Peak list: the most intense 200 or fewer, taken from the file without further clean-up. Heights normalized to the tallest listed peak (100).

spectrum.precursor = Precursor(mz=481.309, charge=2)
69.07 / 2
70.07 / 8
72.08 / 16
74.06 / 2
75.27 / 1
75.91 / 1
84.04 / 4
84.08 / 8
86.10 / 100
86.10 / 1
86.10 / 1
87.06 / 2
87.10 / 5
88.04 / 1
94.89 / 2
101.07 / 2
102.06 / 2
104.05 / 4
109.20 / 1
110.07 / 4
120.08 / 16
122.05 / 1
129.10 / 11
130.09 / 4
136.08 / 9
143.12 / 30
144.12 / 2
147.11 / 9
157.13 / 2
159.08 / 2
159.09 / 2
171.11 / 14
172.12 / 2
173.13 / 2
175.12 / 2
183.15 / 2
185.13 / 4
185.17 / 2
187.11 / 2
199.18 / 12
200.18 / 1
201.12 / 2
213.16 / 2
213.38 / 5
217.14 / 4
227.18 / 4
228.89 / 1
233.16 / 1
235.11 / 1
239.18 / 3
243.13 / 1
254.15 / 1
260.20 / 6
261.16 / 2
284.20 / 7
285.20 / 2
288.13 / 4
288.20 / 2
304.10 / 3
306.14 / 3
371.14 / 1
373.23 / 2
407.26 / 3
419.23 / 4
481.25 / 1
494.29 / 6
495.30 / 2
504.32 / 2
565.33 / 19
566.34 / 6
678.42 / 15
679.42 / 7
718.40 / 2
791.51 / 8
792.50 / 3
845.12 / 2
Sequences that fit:
* GLLLASFLK	0.99
Mods: none
Elemental formula: C47H80N10O11
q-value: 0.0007
Observed mass: 960.603 Da
Residues whose order the peaks leave open: G1-L2
Assigned peaks:
* 84.08 = immonium K-NH3
* 86.10 = immonium L/I
* 120.08 = immonium F
* 129.10 = y1-H2O
* 130.09 = y1-NH3
* 143.12 = a2
* 144.12 = a2 isotope
* 147.11 = y1
* 157.13 = LA-CO internal
* 159.08 = AS internal
* 171.11 = b2
* 172.12 = b2 isotope
* 185.13 = LA internal
* 199.18 = LL-CO internal
* 200.18 = LL-CO internal isotope
* 227.18 = LL internal
* 233.16 = FL-CO internal
* 235.11 = SF internal
* 260.20 = y2
* 261.16 = FL internal
* 284.20 = b3
* 285.20 = b3 isotope
* 288.13 = ASF-H2O internal
* 306.14 = ASF internal
* 407.26 = y3
* 419.23 = LASF internal
* 494.29 = y4
* 565.33 = y5
* 566.34 = y5 isotope
* 678.42 = y6
* 679.42 = y6 isotope
* 791.51 = y7

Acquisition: Species of origin: Maribacter sp. MAR_2009_72. Sample conditions: strain: MAR_2009_72 (DSM 29384); material: cells; medium: HaHa_100V with 0.3 g/L casamino acids; treatment: galactose; dose: 2 g/L; time: harvest at OD600 0.25. Proteins were proteolysed with trypsin. MS instrument: Q Exactive HF | fragmentation: HCD.